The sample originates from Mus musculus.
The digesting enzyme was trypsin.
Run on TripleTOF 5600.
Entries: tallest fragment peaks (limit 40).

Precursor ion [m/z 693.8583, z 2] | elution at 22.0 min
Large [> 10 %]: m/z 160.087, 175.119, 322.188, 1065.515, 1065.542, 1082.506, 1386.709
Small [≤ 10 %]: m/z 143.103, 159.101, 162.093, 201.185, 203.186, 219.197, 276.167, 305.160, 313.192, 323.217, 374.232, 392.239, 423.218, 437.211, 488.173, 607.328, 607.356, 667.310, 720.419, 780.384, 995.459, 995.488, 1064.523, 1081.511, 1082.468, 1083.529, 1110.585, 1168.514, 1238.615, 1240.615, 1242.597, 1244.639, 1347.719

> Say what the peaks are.
175.12 [y1]; 322.19 [y2]; 437.21 [y3]; 667.31 [y5]; 780.38 [y6]; 995.49 [y8]; 392.24 [b1]; 607.33 [b3]; 720.42 [b4]; 1065.54 [b7]; 305.16 [y2-NH3]; 1386.71 [prec]

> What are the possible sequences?
[+304.2054]-SSQITEDFR
Probability: 99%
Alternative assignments: none close